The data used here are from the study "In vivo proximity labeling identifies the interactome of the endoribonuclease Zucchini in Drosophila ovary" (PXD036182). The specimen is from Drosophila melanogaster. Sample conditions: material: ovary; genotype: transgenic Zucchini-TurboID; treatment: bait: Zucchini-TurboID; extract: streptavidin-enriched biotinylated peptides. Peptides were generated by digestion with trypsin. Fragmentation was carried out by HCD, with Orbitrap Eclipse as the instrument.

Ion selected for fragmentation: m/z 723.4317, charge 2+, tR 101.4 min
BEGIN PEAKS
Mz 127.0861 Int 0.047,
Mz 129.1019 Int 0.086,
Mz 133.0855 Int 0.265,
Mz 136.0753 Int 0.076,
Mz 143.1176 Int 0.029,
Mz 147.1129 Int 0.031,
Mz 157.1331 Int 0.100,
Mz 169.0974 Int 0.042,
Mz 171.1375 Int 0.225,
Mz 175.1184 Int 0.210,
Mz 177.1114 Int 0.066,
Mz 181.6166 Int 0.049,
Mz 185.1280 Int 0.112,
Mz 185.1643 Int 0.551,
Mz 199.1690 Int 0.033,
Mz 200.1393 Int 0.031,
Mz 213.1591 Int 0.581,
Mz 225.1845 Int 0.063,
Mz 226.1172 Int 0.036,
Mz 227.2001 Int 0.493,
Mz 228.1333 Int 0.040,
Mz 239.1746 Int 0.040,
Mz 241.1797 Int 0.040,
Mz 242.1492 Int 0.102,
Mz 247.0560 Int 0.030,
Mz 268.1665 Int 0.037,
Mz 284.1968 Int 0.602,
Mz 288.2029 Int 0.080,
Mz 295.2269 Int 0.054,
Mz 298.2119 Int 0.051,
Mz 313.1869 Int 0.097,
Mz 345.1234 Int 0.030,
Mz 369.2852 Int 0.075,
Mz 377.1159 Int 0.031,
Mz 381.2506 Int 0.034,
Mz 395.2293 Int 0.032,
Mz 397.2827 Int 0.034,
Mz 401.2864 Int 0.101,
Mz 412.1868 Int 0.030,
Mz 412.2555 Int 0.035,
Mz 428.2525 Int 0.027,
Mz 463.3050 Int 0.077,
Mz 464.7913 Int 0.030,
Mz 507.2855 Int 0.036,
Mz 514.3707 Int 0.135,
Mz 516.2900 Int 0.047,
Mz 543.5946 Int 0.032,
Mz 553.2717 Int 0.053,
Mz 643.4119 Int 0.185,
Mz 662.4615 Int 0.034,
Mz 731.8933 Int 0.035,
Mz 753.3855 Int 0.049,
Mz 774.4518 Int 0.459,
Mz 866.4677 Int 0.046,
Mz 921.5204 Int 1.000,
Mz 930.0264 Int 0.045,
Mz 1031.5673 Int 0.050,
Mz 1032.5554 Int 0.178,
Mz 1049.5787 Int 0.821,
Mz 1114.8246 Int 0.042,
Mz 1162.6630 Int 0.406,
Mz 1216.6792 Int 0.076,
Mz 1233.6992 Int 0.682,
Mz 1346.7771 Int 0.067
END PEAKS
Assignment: VLALQFMELLLR
Estimated probability: 0.99
Other contenders: nothing close
Molecular formula: C68H116N16O16S
Theoretical neutral mass: 1444.8476 Da
Bonds covered: 11 of 11
Protein: Proteasome-associated protein ECM29 homolog (CG8858, Q9V677)
Protein positions: 335-346
Species: Drosophila melanogaster
Order taken from the database: none
Labelled peaks:
BEGIN PEAKS
Mz 127.0861 Int 0.047 (unassigned),
Mz 129.1019 Int 0.086 (unassigned),
Mz 133.0855 Int 0.265 (unassigned),
Mz 136.0753 Int 0.076 (unassigned),
Mz 143.1176 Int 0.029 (unassigned),
Mz 147.1129 Int 0.031 (unassigned),
Mz 157.1331 Int 0.100 (internal LA-CO),
Mz 169.0974 Int 0.042 (unassigned),
Mz 171.1375 Int 0.225 (unassigned),
Mz 175.1184 Int 0.210 (y1),
Mz 177.1114 Int 0.066 (unassigned),
Mz 181.6166 Int 0.049 (unassigned),
Mz 185.1280 Int 0.112 (internal LA),
Mz 185.1643 Int 0.551 (a2),
Mz 199.1690 Int 0.033 (unassigned),
Mz 200.1393 Int 0.031 (unassigned),
Mz 213.1591 Int 0.581 (b2),
Mz 225.1845 Int 0.063 (unassigned),
Mz 226.1172 Int 0.036 (unassigned),
Mz 227.2001 Int 0.493 (unassigned),
Mz 228.1333 Int 0.040 (unassigned),
Mz 239.1746 Int 0.040 (unassigned),
Mz 241.1797 Int 0.040 (unassigned),
Mz 242.1492 Int 0.102 (internal LQ),
Mz 247.0560 Int 0.030 (unassigned),
Mz 268.1665 Int 0.037 (unassigned),
Mz 284.1968 Int 0.602 (b3),
Mz 288.2029 Int 0.080 (y2),
Mz 295.2269 Int 0.054 (unassigned),
Mz 298.2119 Int 0.051 (internal LAL),
Mz 313.1869 Int 0.097 (internal ALQ),
Mz 345.1234 Int 0.030 (unassigned),
Mz 369.2852 Int 0.075 (a4),
Mz 377.1159 Int 0.031 (unassigned),
Mz 381.2506 Int 0.034 (unassigned),
Mz 395.2293 Int 0.032 (unassigned),
Mz 397.2827 Int 0.034 (b4),
Mz 401.2864 Int 0.101 (y3),
Mz 412.1868 Int 0.030 (unassigned),
Mz 412.2555 Int 0.035 (unassigned),
Mz 428.2525 Int 0.027 (unassigned),
Mz 463.3050 Int 0.077 (unassigned),
Mz 464.7913 Int 0.030 (unassigned),
Mz 507.2855 Int 0.036 (unassigned),
Mz 514.3707 Int 0.135 (y4),
Mz 516.2900 Int 0.047 (y8-H2O++),
Mz 543.5946 Int 0.032 (unassigned),
Mz 553.2717 Int 0.053 (unassigned),
Mz 643.4119 Int 0.185 (y5),
Mz 662.4615 Int 0.034 (unassigned),
Mz 731.8933 Int 0.035 (unassigned),
Mz 753.3855 Int 0.049 (unassigned),
Mz 774.4518 Int 0.459 (y6),
Mz 866.4677 Int 0.046 (unassigned),
Mz 921.5204 Int 1.000 (y7),
Mz 930.0264 Int 0.045 (unassigned),
Mz 1031.5673 Int 0.050 (y8-H2O),
Mz 1032.5554 Int 0.178 (y8-NH3),
Mz 1049.5787 Int 0.821 (y8),
Mz 1114.8246 Int 0.042 (unassigned),
Mz 1162.6630 Int 0.406 (y9),
Mz 1216.6792 Int 0.076 (y10-NH3),
Mz 1233.6992 Int 0.682 (y10),
Mz 1346.7771 Int 0.067 (y11)
END PEAKS